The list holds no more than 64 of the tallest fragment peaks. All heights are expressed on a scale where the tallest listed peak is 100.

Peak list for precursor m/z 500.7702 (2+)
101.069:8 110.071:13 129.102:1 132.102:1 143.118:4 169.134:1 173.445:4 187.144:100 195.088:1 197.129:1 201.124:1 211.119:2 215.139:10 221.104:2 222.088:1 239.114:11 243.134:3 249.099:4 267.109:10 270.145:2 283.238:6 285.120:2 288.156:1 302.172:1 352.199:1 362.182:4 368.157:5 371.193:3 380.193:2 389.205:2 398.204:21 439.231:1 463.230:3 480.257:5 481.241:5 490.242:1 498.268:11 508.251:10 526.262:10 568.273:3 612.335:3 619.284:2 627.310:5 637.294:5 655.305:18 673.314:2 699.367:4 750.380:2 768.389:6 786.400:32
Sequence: TISSLTHEL - 0.99
Mods: none
Calculated mass: 999.5237 Da
Precursor error: +2.2 ppm
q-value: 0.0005
Measured neutral mass: 999.526 Da
Peak annotations: y1 132.102 | y3 398.204 | y5 612.335 | y6 699.367 | y7 786.400 | b2 215.139 | b3 302.172 | b4 389.205 | y2-18 243.134 | y3-18 380.193 | y4-18 481.241 | y7-18 768.389 | b2-18 197.129 | b4-18 371.193 | a2 187.144 | IS internal 201.124 | TH-28 internal 211.119 | TH-18 internal 221.104 | TH internal 239.114 | HE-18 internal 249.099 | HE internal 267.109 | ISS-18 internal 270.145 | ISS internal 288.156 | LTH internal 352.199 | THE internal 368.157 | SLTH internal 439.231 | immonium H 110.071

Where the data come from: Sample source (organism): Homo sapiens. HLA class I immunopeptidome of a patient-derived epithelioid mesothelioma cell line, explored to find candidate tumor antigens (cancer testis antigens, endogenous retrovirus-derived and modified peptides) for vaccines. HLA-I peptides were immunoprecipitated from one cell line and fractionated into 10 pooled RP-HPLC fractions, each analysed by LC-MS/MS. Take into account that no protease digestion was applied to these peptides. The mass spectrometer was Orbitrap Fusion.